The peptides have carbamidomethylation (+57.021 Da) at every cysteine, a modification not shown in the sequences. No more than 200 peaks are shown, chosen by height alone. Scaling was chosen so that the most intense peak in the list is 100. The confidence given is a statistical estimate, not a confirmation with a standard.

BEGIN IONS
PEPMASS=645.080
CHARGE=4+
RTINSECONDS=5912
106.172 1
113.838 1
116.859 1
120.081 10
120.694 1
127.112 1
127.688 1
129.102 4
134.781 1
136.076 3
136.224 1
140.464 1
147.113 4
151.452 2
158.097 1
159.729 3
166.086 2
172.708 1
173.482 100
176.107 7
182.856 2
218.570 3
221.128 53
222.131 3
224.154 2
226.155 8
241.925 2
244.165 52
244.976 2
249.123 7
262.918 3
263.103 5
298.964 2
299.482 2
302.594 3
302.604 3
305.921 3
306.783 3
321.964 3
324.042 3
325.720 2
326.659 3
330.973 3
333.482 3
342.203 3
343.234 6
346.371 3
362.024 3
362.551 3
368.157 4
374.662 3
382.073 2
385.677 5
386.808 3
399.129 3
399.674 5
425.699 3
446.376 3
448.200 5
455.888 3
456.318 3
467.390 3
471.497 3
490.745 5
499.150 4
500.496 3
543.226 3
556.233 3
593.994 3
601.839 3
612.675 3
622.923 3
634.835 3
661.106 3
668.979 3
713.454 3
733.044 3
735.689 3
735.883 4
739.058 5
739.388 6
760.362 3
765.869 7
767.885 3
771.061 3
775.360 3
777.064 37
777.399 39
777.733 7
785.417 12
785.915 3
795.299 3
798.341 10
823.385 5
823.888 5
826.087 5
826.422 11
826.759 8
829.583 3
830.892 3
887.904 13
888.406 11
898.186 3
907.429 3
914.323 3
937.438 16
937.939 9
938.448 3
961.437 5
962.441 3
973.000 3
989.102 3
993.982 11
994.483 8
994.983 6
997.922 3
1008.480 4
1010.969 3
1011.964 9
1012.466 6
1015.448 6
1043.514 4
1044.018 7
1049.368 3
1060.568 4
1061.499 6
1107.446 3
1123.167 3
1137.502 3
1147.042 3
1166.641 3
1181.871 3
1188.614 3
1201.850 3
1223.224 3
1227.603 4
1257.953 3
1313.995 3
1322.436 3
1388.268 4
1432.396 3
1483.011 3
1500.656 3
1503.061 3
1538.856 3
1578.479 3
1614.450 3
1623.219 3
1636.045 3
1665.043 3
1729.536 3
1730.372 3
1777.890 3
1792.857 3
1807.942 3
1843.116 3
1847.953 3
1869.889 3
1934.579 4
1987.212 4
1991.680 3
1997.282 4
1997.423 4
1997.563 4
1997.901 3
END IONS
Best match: TFDDRYPIVTTHANFDEVLVPK [firm]
Mods: none
Formula: C118H177N29O36
Theoretical neutral mass: 2576.2911 Da
Matched intensity: 38%
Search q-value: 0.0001
From protein: phenylalanine--tRNA ligase (CHLRE_02g079600v5, A0A2K3E0H7)
Organism: Chlamydomonas reinhardtii
Observed mass: 2576.291 Da
Residues the ladder does not order: D3-Y6, H12-A13, N14-E17
Peak labels:
y1	147.113
y2	244.165
y3	343.234
y4	456.318
y9	1060.568
y11^2	634.835
y13^2	735.883
y14^2	785.417
y16^3	593.994
y20^3	777.064
y21^3	826.087
b2	249.123
b6	798.341
b6^2	399.674
b7^2	448.200
b8	1008.480
b17^2	1011.964
b18^2	1061.499
y1-H2O	129.102
y2-H2O	226.155
a2	221.128
int(EVL)	342.203
imm. F	120.081
imm. Y	136.076
a2 M+1	222.131
y20^3 M+1	777.399
y20^3 M+2	777.733
y14^2 M+1	785.915
y21^3 M+1	826.422
y21^3 M+2	826.759
b17^2 M+1	1012.466

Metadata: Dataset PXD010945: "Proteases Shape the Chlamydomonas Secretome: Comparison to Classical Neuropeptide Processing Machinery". Species: Chlamydomonas reinhardtii. Experimental condition: material: soluble secretome of mating gametes; extract: SDS-PAGE gel slice, tryptic digest. The proteins had been digested by trypsin. Fragment spectra were generated by HCD and measured on Orbitrap Fusion.